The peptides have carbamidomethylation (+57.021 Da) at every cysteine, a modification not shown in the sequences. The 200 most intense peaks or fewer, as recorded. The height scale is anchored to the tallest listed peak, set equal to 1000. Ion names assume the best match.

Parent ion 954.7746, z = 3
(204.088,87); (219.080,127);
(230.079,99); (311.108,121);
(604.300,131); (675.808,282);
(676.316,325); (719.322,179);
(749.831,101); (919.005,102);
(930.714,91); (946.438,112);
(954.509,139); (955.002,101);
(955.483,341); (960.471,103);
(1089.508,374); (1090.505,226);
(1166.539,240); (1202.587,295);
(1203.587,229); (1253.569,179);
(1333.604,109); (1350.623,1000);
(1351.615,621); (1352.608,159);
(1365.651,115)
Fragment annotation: y5 604.30 | y6 719.32 | y8 946.44 | y10 1166.54 | y11 1253.57 | y12 1350.62 | y12++ 675.81 | b9 960.47 | b10 1089.51 | b11 1202.59 | b12 1365.65 | y12-NH3 1333.60 | internal YM[+15.9949] 311.11 | y12++ isotope 676.32 | b10 isotope 1090.51 | b11 isotope 1203.59 | y12 isotope 1351.62 | y12 2nd isotope 1352.61
Proposed sequence: KTPSNMAVMEIYM[+15.9949]PSGYQVDEEQAK
Assignment confidence: good, 90%
Modifications: oxidation on M13
Explained intensity: 80%
Bonds covered: 10 of 24
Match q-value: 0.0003
Protein match: TEP1-F (RvY_13322, A0A1D1VMF5)
Location: 1390-1414

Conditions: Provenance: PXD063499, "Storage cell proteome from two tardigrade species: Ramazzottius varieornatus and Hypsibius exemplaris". Species in the dataset: Ramazzottius varieornatus and Hypsibius exemplaris. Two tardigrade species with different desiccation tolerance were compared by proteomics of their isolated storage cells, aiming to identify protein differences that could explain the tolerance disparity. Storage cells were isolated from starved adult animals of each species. Digestion of the proteins employed trypsin. Spectra were acquired by HCD fragmentation; the instrument was Orbitrap Exploris 480.